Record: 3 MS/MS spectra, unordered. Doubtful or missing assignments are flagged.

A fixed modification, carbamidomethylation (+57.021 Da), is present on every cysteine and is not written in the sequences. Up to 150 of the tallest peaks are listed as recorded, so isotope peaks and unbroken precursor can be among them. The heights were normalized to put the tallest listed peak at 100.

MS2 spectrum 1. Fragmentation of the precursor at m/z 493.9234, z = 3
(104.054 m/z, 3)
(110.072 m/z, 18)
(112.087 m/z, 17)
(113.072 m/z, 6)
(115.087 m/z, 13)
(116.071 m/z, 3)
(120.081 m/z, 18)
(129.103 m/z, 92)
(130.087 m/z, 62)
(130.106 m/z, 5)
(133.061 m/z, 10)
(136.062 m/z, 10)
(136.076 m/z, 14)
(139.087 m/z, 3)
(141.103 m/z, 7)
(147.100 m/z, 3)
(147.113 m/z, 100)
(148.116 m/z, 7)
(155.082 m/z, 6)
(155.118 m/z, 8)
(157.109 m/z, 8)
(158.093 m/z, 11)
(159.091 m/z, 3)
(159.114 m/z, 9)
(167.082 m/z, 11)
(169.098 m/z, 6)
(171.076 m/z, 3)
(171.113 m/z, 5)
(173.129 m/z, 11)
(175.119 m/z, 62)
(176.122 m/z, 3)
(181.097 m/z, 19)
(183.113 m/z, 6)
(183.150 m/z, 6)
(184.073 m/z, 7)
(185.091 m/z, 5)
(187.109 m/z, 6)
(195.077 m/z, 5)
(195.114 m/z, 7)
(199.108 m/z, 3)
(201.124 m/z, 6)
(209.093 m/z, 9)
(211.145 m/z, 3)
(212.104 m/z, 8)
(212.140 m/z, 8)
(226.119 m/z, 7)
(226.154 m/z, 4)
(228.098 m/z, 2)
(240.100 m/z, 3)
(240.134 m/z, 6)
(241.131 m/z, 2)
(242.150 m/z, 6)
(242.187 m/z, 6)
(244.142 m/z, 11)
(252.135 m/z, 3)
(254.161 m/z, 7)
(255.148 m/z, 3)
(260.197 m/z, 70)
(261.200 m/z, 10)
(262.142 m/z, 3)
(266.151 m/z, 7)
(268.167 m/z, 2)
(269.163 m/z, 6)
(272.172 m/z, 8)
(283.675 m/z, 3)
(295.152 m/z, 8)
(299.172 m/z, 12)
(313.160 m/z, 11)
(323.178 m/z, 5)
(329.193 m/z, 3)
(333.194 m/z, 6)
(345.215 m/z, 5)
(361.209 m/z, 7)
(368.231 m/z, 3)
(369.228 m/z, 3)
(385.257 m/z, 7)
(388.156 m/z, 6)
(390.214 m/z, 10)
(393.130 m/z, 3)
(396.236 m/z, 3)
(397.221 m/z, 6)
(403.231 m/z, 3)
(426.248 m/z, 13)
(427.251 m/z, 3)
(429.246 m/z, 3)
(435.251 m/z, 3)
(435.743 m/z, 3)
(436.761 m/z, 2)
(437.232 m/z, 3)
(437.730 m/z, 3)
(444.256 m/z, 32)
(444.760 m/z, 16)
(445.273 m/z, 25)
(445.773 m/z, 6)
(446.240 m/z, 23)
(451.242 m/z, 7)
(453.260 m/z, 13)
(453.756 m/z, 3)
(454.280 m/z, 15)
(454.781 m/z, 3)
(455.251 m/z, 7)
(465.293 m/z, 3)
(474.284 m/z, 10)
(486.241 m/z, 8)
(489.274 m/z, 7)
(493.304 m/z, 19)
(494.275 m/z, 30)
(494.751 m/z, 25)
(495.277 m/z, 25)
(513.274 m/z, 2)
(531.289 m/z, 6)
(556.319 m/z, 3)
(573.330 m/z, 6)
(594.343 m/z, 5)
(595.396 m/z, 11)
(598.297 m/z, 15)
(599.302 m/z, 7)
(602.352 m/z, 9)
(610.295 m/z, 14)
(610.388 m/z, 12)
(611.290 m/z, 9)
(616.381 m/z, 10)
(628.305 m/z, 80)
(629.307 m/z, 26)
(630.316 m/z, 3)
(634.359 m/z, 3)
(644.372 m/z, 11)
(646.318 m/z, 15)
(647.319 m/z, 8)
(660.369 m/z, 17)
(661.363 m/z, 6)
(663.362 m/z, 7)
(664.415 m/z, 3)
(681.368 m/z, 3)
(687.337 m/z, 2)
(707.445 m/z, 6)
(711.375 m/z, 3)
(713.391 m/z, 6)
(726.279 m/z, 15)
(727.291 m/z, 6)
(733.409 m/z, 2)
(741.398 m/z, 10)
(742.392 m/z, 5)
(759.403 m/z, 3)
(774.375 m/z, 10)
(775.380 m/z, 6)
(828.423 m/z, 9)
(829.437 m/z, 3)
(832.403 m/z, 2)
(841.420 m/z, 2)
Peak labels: 147.113 y1 +K, 262.142 y2 +D, 361.209 y3 +V, 489.274 y4 +Q, 602.352 y5 +I, 329.193 b3 +TRA, 426.248 b4 +P, 513.274 b5 +S, 129.103 y1-H2O, 130.087 y1-NH3, 241.131 b2-NH3, 594.343 b6-H2O, 681.368 b7-H3PO4, 112.087 immonium R-NH3, 130.106 y1-H2O 13C, 148.116 y1 13C, 427.251 b4 13C
Best match: TRAPSVS(ph)VIQVDK, low / TRAPS(ph)VSVIQVDK, low

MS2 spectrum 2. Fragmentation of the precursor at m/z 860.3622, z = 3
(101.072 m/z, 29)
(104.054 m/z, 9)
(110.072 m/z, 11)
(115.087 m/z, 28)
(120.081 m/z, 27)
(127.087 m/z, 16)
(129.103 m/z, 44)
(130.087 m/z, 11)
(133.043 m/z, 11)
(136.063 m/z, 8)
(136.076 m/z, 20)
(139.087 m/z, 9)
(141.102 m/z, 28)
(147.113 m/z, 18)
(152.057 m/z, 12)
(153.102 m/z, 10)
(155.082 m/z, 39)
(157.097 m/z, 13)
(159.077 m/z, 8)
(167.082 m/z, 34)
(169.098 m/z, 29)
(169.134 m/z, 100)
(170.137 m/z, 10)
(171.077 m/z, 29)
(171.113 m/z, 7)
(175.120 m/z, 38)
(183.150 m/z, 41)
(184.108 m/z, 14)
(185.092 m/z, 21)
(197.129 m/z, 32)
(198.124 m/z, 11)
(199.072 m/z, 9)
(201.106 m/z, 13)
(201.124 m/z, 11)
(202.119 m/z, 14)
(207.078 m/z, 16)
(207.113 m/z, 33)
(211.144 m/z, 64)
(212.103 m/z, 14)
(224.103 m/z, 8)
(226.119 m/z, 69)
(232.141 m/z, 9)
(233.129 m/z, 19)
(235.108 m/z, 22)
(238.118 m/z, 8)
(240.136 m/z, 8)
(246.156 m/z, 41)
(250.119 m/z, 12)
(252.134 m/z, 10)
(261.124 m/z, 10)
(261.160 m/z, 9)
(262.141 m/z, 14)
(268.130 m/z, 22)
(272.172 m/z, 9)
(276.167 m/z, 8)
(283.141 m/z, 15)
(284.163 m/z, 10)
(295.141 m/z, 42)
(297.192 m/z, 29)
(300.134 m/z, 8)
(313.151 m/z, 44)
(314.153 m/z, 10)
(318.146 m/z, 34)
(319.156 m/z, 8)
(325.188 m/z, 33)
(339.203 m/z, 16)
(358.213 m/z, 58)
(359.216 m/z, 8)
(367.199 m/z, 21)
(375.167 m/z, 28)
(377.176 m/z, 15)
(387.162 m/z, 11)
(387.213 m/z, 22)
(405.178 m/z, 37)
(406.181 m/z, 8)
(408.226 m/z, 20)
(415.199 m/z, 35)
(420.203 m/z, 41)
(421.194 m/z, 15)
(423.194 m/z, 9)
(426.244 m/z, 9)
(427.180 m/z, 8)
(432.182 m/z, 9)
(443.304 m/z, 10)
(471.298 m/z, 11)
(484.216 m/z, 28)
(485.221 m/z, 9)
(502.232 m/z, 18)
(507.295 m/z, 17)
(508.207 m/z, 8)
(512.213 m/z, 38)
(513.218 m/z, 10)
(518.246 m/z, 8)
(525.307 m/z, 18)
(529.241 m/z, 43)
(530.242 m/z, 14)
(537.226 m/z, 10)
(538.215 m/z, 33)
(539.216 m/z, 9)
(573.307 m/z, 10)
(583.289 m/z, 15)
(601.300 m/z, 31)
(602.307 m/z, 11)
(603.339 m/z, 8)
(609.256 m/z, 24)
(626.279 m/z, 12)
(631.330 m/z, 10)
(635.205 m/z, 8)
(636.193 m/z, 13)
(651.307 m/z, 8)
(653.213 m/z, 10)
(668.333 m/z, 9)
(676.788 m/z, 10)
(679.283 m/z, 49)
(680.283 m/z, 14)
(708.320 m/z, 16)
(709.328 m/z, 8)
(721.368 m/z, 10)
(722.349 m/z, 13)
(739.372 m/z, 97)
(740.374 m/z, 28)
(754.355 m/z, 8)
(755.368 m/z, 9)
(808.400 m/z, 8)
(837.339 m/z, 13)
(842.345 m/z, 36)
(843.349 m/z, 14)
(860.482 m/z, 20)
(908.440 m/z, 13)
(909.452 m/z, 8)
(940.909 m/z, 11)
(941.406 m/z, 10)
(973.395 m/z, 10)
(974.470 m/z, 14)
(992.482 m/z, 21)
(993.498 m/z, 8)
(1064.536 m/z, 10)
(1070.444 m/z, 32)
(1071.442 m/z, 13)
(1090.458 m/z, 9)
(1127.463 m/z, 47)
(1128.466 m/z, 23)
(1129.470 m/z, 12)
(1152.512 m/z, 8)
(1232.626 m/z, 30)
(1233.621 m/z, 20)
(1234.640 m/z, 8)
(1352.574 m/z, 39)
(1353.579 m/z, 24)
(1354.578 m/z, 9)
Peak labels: 175.120 y1 +R, 420.203 y3 +MN, 679.283 y6 +GSD, 842.345 y7 +Y, 973.395 y8 +M, 1070.444 y9 +P, 1127.463 y10 +G, 1352.574 y12 +PQ, 676.788 y12(2+), 940.909 y17(2+), 235.108 b2 +SF, 318.146 b3-H2O, 405.178 b4-H3PO4, 502.232 b5-H3PO4, 601.300 b6-H3PO4, 755.368 b8-H3PO4, 207.113 a2, 252.134 internal PGP, 283.141 internal PQG, 375.167 internal PYN, 415.199 internal PGPY, 529.241 internal PGPYN, 101.072 immonium Q, 104.054 immonium M, 120.081 immonium F, 136.076 immonium Y, 406.181 b4-H3PO4 13C, 530.242 internal PGPYN 13C, 602.307 b6-H3PO4 13C, 680.283 y6 13C, 843.349 y7 13C, 941.406 y17(2+) 13C, 1071.442 y9 13C, 1128.466 y10 13C, 1129.470 y10 13C2, 1353.579 y12 13C, 1354.578 y12 13C2
Best match: SFTS(ph)PVPGPYNPQGPMYGSDMNR, medium / SFT(ph)SPVPGPYNPQGPMYGSDMNR, very low

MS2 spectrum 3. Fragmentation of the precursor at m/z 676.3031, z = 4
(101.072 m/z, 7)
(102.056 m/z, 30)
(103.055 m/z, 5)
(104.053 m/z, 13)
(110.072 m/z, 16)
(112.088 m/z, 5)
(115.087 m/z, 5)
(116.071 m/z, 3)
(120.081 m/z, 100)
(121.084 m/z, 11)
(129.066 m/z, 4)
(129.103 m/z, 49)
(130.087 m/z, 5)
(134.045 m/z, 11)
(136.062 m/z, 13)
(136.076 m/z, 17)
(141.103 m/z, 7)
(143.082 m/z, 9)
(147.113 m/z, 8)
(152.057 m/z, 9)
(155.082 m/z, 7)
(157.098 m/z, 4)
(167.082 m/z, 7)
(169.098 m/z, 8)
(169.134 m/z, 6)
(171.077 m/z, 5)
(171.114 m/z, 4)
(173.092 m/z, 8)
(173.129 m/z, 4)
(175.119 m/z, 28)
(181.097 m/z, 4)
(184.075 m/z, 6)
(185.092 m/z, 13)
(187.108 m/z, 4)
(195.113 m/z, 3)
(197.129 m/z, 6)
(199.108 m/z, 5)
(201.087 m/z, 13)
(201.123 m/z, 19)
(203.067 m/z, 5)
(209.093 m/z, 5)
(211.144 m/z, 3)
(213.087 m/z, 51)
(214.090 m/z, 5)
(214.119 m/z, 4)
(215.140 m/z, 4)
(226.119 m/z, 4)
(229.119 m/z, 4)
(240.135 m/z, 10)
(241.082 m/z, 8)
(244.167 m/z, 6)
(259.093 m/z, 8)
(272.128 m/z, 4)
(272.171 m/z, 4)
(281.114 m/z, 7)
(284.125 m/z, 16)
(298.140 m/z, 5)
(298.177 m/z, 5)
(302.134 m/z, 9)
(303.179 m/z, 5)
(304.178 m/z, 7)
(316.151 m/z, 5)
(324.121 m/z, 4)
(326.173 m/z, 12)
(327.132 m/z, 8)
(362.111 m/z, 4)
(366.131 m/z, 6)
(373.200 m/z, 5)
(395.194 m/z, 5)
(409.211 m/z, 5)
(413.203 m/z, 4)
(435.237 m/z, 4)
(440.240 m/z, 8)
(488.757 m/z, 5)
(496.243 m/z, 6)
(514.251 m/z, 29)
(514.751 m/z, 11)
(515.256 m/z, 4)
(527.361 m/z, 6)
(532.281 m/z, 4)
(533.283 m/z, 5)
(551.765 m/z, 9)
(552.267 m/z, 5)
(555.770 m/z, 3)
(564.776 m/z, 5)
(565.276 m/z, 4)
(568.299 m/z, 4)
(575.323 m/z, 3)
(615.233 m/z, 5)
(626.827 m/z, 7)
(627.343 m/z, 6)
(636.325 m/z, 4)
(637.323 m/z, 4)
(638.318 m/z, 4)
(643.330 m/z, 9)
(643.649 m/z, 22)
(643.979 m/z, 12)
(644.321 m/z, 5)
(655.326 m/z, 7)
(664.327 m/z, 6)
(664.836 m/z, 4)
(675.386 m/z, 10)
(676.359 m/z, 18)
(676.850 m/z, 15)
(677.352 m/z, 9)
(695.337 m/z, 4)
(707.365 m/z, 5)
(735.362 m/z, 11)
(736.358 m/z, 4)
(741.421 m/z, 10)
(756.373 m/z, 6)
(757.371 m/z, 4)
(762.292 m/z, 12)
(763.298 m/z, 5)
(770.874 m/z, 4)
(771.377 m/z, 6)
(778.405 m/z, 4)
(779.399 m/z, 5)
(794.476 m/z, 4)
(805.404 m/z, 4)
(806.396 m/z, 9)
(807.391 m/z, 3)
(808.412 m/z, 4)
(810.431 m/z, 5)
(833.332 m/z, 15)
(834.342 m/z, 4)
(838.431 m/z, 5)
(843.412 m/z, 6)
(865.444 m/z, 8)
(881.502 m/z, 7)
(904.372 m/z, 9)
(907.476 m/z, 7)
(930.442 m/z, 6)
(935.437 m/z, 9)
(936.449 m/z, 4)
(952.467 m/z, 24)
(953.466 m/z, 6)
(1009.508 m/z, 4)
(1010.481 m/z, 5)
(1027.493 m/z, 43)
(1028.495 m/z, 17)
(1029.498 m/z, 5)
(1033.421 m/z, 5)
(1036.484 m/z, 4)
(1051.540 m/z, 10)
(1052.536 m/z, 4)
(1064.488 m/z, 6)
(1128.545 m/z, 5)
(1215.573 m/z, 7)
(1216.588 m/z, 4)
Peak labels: 175.119 y1 +R, 303.179 y2 +Q, 440.240 y3 +H, 568.299 y4 +Q, 655.326 y5 +S, 756.373 y6 +T, 843.412 y7 +S, 930.442 y8 +S, 1027.493 y9 +P, 514.251 y9(2+), 1128.545 y10 +T, 564.776 y10(2+), 1215.573 y11 +S, 770.874 y14(2+) +PDI, 935.437 y17(2+) +AEE, 304.178 b2 +RF, 615.233 b5 +S(ph)SG, 762.292 b6 +F, 833.332 b7 +A, 904.372 b8 +A, 1033.421 b9 +E, 413.203 y7-H2O(2+), 1010.481 y9-NH3, 555.770 y10-H2O(2+), 373.200 b3-H3PO4, 664.327 b6-H3PO4, 735.362 b7-H3PO4, 806.396 b8-H3PO4, 1064.488 b10-H3PO4, 695.337 b13-H3PO4(2+), 298.140 internal DIS-H2O, 316.151 internal DIS, 326.173 internal PDI, 101.072 immonium Q, 102.056 immonium E, 110.072 immonium H, 112.088 immonium R-NH3, 120.081 immonium F, 121.084 immonium F 13C, 514.751 y9(2+) 13C, 515.256 y9(2+) 13C2, 565.276 y10(2+) 13C, 757.371 y6 13C, 763.298 b6 13C, 771.377 y14(2+) 13C, 834.342 b7 13C, 1028.495 y9 13C, 1029.498 y9 13C2
Best match: RFS(ph)SGFAAEEPDISTPSSTSQHQR, medium / RFSS(ph)GFAAEEPDISTPSSTSQHQR, very low

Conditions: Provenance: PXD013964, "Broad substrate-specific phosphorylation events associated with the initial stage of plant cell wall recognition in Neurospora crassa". The specimen is from Neurospora crassa. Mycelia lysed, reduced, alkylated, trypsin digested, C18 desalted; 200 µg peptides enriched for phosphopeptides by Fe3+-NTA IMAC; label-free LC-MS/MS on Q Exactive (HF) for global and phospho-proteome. The sample: strain: FGSC 2489; genotype: wild type; medium: Vogel's salts, pre-grown on 2% sucrose; treatment: cellobiose; dose: 0.5%; time: 2 minute; extract: IMAC phosphopeptide enrichment. Protein cleavage by trypsin.